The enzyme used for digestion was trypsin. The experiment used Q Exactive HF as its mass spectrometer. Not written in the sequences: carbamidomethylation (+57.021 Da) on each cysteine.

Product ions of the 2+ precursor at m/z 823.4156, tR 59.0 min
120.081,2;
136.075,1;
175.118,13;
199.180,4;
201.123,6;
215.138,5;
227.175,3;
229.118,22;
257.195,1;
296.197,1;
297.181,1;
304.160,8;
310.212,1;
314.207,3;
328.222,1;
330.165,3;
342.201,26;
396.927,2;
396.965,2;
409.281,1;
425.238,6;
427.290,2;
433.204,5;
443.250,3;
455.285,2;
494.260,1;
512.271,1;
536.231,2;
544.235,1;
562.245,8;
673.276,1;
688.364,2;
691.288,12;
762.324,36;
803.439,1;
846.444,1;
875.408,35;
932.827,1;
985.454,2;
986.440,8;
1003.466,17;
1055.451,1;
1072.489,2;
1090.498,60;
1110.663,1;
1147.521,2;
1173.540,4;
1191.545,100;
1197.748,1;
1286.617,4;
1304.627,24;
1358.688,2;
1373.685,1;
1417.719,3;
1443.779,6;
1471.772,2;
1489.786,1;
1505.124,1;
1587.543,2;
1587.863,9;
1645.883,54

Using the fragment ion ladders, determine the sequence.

The precursor at m/z 823.4156, charge 2+, has a neutral mass of 1644.817 Da.

y ladder, starting at 19.018 for water plus a proton, read from the C-terminus:
y1 175.118: +156.100 = R
y2 304.160: +129.042 = E
y3 433.204: +129.044 = E
y4 562.245: +129.041 = E
y5 691.288: +129.043 = E
y6 762.324: +71.036 = A
y7 875.408: +113.084 = L/I
y8 1003.466: +128.058 = Q
y9 1090.498: +87.032 = S
y10 1191.545: +101.047 = T
y11 1304.627: +113.082 = L/I
y12 1417.719: +113.092 = L/I
Interval from the last y ion to the full peptide (MH+): 228.10 = possibly D + L/I, or E + V, or M + P, or N + N (order not shown)

Starting from a proton (1.007), the b series reads from the N-terminus:
b2 229.118: +228.111 = possibly D + L/I, or E + V, or M + P (order not shown)
b3 342.201: +113.083 = L/I
b4 455.285: +113.084 = L/I

That gives (228.111 Da)LLTSQLAEEEER; these steps do not settle the rest. L stands for leucine or isoleucine, which have the same mass.

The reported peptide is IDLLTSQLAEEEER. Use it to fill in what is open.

ID weighs 228.111, for the gap of 228.111.
The peptide's calculated mass is 1644.821 Da.

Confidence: very high
Annotated peaks: y1 (175.118), internal-LL-28 (199.180), a2 (201.123), internal-LT (215.138), internal-LL (227.175), b2 (229.118), y2 (304.160), internal-LLT-18 (310.212), a3 (314.207), internal-LLT (328.222), b3 (342.201), a4 (427.290), y3 (433.204), internal-DLLT (443.250), b4 (455.285), y4-18 (544.235), y4 (562.245), y5-18 (673.276), y5 (691.288), y6 (762.324), y7 (875.408), y8-18 (985.454), y8-17 (986.440), y8 (1003.466), y9-18 (1072.489), y9 (1090.498), y10-18 (1173.540), y10 (1191.545), y11-18 (1286.617), y11 (1304.627), y12 (1417.719)